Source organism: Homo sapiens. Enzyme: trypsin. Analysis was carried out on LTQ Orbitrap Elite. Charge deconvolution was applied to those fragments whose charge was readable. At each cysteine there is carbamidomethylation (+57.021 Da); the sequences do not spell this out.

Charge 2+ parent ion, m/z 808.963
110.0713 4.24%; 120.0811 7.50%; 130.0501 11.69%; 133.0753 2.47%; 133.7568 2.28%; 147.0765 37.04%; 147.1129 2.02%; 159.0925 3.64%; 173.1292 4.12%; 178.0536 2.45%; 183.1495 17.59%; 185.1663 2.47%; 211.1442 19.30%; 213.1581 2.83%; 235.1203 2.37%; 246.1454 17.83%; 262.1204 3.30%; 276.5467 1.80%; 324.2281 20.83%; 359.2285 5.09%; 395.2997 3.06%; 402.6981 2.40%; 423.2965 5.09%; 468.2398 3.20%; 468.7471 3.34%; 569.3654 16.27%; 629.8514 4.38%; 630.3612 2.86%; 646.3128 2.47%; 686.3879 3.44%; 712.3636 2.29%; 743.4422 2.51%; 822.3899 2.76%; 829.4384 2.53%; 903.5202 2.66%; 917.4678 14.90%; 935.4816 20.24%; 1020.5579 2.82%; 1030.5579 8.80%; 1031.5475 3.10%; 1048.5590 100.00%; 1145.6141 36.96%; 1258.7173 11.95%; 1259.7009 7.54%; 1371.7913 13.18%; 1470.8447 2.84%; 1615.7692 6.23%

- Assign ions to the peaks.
  y1+ 147.08, y2+ 246.15, y3+ 359.23, y5+ 569.37, b2+ 235.12, b7+ 822.39, b8+ 935.48, b8++ 468.24, b9+ 1048.56, b10+ 1145.61, b11+ 1258.72, b11++ 629.85, b12+ 1371.79, b12++ 686.39, b13+ 1470.84, y1-NH3+ 130.05, b7-H2O++ 402.70, b8-H2O+ 917.47, b9-H2O+ 1030.56, b9-NH3+ 1031.55, internal LP-CO 183.15, internal VL-CO 185.17, internal LP 211.14, internal VL 213.16, internal LLP 324.23, internal PILV 423.30, imm(H) 110.07

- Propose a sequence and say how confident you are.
  HPVLCQSLLPILVQ 0.99

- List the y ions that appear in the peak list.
  y1, y2, y3 and y5.

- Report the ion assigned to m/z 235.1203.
  m/z 235.1203 is due to b2+, that is, the first 2 residues (HP), charge 1+.